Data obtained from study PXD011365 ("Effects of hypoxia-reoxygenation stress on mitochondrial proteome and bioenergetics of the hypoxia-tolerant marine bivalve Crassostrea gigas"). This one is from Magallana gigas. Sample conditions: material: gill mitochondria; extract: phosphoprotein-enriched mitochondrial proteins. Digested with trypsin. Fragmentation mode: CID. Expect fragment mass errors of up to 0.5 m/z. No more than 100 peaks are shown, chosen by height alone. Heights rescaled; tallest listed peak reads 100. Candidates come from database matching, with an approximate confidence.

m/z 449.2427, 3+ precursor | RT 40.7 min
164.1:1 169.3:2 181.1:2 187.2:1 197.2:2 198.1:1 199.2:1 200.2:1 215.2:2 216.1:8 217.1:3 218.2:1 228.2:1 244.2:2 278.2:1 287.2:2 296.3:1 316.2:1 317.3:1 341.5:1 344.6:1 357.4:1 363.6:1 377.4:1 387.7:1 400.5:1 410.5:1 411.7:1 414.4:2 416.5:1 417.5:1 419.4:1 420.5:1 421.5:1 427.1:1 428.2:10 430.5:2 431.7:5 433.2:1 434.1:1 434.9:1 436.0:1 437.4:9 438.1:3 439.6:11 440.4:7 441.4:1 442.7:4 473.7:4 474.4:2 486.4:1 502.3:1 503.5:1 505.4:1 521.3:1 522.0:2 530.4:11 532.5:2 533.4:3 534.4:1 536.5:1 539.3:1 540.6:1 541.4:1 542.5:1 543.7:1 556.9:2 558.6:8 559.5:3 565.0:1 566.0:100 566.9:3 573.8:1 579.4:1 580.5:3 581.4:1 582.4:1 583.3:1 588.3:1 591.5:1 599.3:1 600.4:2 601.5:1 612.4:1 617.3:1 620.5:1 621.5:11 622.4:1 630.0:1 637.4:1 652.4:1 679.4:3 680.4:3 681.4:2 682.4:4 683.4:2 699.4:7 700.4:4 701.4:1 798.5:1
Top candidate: SQAIATHDYIVK, probability 0.99
Modified residues: none
Monoisotopic mass: 1344.7038 Da
Mass error: +1.9 ppm
Matched intensity: 41%
Backbone bonds with an ion: 4 of 11
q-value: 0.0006
Precursor neutral mass: 1344.706 Da
Matched peaks:
216.1 → b2
438.1 → y7++
473.7 → y8++
530.4 → y9++
556.9 → y10-H2O++
566.0 → y10++